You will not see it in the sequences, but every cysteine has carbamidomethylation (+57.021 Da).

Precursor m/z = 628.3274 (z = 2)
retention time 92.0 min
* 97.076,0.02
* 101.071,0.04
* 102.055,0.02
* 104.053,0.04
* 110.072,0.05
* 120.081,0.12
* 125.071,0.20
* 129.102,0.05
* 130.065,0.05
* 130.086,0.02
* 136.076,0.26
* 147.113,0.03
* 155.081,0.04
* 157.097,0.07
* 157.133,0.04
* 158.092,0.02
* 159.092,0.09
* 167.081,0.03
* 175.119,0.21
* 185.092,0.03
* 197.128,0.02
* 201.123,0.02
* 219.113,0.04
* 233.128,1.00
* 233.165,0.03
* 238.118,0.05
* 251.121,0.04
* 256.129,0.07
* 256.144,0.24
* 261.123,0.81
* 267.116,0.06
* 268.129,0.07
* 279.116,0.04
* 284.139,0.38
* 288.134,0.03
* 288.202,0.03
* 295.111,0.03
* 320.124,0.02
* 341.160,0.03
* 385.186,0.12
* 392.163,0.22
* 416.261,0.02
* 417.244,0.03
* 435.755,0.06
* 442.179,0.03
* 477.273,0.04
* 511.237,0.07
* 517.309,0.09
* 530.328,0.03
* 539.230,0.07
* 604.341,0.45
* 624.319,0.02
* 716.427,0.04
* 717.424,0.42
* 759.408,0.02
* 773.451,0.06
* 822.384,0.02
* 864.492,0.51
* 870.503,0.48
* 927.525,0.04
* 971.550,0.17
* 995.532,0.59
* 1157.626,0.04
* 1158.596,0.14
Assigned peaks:
175.119	y1 +R
288.202	y2 +I
416.261	y3 +Q
517.309	y4 +T
604.341	y5 +S
717.424	y6 +I
864.492	y7 +F
995.532	y8 +M
1158.596	y9 +Y
261.123	b2 +PY
392.163	b3 +M
539.230	b4 +F
158.092	y1-17
822.384	b7-18
233.128	a2
511.237	a4
201.123	IS internal
251.121	MF-28 internal
267.116	YM-28 internal
279.116	MF internal
295.111	YM internal
442.179	YMF internal
101.071	Imm-Q
104.053	Imm-M
120.081	Imm-F
136.076	Imm-Y
Call: PYMFISTQIR
How sure: high
Next best: none found
Formula: C58H90N14O15S | Calculated mass: 1254.6431 Da | Precursor mass error: -2.3 ppm | Intensity explained: 65% | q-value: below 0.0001 | Source protein: GTP cyclohydrolase 1 feedback regulatory protein (gchfr, A0A8P4GHK8) | Residues: 2-11 | Protein's organism: Dicentrarchus labrax | Order not shown by the fragments: none

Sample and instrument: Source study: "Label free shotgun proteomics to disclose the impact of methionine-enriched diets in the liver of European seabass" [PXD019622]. The sample under study is from Dicentrarchus labrax. European seabass juveniles were fed plant-based diets with four dietary methionine levels (0.77%, 1%, 1.36% and 1.66% w/w; 1% is the reference diet) for 85 days in triplicate tanks. Liver proteomes of three fish per tank (nine per diet) were compared by label-free shotgun proteomics to assess the hepatic response to methionine supplementation. The sample: material: liver; time: 85 days of feeding. Enzyme used for proteolysis: trypsin. Tandem mass spectra were obtained on Q Exactive.